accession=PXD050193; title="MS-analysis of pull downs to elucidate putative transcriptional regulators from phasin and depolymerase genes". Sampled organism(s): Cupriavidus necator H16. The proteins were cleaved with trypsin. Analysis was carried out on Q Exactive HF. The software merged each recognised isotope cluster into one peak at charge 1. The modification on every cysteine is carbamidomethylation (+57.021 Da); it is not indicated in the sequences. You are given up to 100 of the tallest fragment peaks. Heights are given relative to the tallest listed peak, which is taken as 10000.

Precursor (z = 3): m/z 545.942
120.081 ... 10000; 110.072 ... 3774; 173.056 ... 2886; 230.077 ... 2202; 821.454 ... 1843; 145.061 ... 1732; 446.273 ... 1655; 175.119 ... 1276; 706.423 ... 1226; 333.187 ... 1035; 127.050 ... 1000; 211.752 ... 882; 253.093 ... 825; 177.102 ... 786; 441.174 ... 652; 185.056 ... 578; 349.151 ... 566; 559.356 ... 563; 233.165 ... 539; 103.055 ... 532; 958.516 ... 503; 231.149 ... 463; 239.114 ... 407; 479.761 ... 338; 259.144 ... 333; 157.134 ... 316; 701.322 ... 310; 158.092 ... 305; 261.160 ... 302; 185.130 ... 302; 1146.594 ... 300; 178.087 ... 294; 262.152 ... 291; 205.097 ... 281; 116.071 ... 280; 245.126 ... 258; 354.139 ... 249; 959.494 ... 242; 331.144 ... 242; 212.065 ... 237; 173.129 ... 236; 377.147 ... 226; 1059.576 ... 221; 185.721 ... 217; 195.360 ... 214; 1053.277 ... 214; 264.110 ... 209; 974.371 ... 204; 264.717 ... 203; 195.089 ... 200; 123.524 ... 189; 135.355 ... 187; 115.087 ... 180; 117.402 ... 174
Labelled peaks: y1 at 175.12; y2 at 262.15; y3 at 333.19; y4 at 446.27; y5 at 559.36; y6 at 706.42; y7 at 821.45; y8 at 958.52; y8++ at 479.76; y10 at 1146.59; b2 at 173.06; b3 at 230.08; b4 at 377.15; y1-NH3 at 158.09; y2-NH3 at 245.13; b3-H2O at 212.07; a2 at 145.06; a4 at 349.15; int. IA-CO at 157.13; int. GF-CO at 177.10; int. IA at 185.13; int. GF at 205.10; int. FI-CO at 233.17; int. TH at 239.11; int. HD at 253.09; int. FI at 261.16; int. THD at 354.14; int. STHD at 441.17; immonium H at 110.07; immonium F at 120.08
Best hit: DGGFISTHDFLIASR, near certain
Modified residues: none
Formula: C73H110N20O23
Calculated mass: 1634.8053 Da
From protein: 3-hydroxyacyl-CoA dehydrogenase/enoyl-CoA hydratase family protein (H16_A0461, Q0KEG0)
Residues: 739-753
Neutral mass: 1634.804 Da